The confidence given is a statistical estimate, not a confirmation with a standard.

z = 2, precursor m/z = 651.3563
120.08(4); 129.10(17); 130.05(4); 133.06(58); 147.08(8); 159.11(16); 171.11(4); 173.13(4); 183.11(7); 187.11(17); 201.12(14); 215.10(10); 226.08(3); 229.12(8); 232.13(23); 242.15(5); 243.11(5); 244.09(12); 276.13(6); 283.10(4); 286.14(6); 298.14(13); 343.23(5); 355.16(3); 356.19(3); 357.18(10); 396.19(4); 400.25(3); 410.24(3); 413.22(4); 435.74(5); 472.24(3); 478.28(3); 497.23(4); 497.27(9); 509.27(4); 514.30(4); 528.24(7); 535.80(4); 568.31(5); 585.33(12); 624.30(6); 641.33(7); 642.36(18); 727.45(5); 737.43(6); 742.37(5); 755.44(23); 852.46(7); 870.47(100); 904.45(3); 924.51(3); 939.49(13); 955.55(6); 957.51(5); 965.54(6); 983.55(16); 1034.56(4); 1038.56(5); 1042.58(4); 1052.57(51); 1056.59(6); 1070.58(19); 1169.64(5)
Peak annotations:
y_1+ +N: 133.06
y_2+ +V: 232.13
b_3+ +KTI: 343.23
b_4+ +G: 400.25
b_5+ +N: 514.30
b_6+ +A: 585.33
b_7+ +G: 642.36
b_8+ +L: 755.44
b_9+ +D: 870.47
b_9++: 435.74
b_10+ +I: 983.55
b_11+ +S: 1070.58
b_11++: 535.80
b_12+ +V: 1169.64
y_2-NH3+: 215.10
b_5-NH3+: 497.27
b_6-NH3+: 568.31
b_8-H2O+: 737.43
b_9-H2O+: 852.46
b_10-H2O+: 965.54
b_11-H2O+: 1052.57
a_8+: 727.45
a_10+: 955.55
a_11+: 1042.58
int(SV-CO): 159.11
int(IG): 171.11
int(IS-CO): 173.13
int(IS-H2O): 183.11
int(SV): 187.11
int(IS): 201.12
int(LD): 229.12
int(AGL): 242.15
int(GNA): 243.11
int(GLD): 286.14
int(IGNA): 356.19
int(AGLD): 357.18
Plausible peptides:
- KTIGNAGLDISVN	0.99
Modifications: none | Formula: C55H96N16O20 | Calculated mass: 1300.6987 Da | Precursor mass error: -0.5 ppm | Cleavages seen: 10 of 12 | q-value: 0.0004 | From protein: Vitellogenin-2 (vit-2, P05690) | Species: Caenorhabditis elegans | Measured neutral mass: 1300.698 Da | Residues whose order the peaks leave open: K1-I3

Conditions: Origin (species): Caenorhabditis elegans. Conditions of this sample: strain: syp-4::ha(ie29); gfp::cosa-1(meIs8); genotype: HA-tagged SYP-4, GFP-tagged COSA-1; material: meiotic nuclei from germline; time: young adult (48 hours after L1); medium: peptone-enriched nematode growth medium with E. coli OP50; treatment: bait: anti-HA antibody (SYP-4::HA); extract: anti-HA immunoprecipitation, in-gel digestion. Protein digestion was performed with chymotrypsin.